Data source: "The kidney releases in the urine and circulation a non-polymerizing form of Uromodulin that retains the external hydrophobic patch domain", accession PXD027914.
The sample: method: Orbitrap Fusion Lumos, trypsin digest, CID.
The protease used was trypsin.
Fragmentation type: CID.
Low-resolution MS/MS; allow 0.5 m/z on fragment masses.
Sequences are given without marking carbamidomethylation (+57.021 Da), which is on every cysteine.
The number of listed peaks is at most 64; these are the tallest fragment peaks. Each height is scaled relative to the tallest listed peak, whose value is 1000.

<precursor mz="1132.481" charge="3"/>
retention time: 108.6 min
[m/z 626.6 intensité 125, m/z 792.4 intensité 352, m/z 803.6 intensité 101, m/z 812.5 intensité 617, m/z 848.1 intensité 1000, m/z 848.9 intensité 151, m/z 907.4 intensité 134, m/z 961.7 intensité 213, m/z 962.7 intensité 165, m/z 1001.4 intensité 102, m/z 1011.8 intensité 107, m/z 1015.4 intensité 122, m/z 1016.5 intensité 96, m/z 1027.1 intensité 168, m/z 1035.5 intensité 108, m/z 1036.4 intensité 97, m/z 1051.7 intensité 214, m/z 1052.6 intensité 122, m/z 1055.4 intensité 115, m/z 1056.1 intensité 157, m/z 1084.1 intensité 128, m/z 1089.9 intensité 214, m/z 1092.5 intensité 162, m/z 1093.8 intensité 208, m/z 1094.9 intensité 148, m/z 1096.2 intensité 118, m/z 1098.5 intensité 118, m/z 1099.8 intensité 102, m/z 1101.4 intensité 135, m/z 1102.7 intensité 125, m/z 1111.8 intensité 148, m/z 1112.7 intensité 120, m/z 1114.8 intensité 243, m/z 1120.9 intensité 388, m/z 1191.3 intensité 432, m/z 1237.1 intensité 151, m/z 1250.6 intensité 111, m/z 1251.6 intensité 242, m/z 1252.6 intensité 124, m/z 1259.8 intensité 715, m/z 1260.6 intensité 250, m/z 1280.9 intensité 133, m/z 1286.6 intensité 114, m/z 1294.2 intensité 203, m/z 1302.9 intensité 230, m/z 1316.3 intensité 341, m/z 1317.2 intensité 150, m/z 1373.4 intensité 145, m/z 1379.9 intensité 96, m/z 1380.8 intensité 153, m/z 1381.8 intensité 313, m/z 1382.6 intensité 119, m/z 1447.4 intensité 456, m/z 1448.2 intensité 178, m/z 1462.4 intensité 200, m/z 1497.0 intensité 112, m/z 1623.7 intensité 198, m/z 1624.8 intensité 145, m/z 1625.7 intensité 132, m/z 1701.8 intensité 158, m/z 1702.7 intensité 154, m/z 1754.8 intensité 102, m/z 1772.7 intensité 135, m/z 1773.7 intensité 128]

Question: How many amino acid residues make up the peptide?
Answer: Its length is 28 residues.

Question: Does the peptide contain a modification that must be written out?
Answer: No reportable modification.

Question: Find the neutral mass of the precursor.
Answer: Subtract 1.00728 from the m/z and multiply the result by 3: 3394.421 Da.

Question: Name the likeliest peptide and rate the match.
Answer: ENCVMMLHTGLWNDAPCDSEKDGWICEK
Reliability: very high
Next best: nothing close

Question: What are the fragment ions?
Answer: 626.6 (y10^2), 792.4 (y6), 812.5 (y13^2), 848.1 (y14^2), 907.4 (y7), 1015.4 (b8 or b17^2), 1035.5 (y8), 1051.7 (y26^3), 1055.4 (y17^2), 1098.5 (b9-H2O), 1191.3 (y20^2), 1251.6 (y10), 1252.6 (y10+i), 1259.8 (y21^2), 1286.6 (b11), 1302.9 (b22^2), 1316.3 (y22^2), 1381.8 (y23^2), 1447.4 (y24^2), 1497.0 (y25^2), 1623.7 (y13), 1624.8 (y13+i), 1701.8 (b14), 1702.7 (b14+i), 1754.8 (b15-H2O), 1772.7 (b15), 1773.7 (b15+i)